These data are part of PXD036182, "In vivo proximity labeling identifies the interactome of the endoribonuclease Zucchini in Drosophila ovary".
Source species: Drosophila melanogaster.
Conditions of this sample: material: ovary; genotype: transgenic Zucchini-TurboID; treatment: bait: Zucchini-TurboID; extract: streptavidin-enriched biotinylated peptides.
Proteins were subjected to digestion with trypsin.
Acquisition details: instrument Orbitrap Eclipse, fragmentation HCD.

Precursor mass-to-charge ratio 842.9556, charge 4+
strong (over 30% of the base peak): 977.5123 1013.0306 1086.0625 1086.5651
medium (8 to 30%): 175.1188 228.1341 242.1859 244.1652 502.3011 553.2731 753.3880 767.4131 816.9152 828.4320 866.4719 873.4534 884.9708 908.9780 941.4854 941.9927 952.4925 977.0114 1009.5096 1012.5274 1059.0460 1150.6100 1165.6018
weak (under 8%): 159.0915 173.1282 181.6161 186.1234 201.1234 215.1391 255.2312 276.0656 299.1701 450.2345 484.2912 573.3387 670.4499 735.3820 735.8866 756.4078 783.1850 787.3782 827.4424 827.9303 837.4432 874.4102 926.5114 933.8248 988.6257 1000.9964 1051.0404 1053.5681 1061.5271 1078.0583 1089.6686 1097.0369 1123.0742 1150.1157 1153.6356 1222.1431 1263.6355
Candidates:
1) IGQMGLGVAVLGGVVNSALYNVEGGHRAVIFDR, fairly confident
Formula: C149H242N44O43S; Matched intensity: 20%; Bond coverage: 14 of 32; Species: Drosophila melanogaster; Order not shown by the fragments: I1-Q3, M4-V8, N21-D32
Peaks accounted for: 1009.5096: y18^2, 175.1188: y1, 1165.6018: y22^2, 816.9152: y14^2, 1059.0460: y19^2, 873.4534: y15^2, 952.4925: y17^2, 908.9780: y16^2, 756.4078: b8, 926.5114: b10, 827.4424: b9, 1000.9964: y18-17^2, 1153.6356: b13, 735.8866: y13^2 13C, 1222.1431: y23^2, 735.3820: y13^2, 299.1701: b3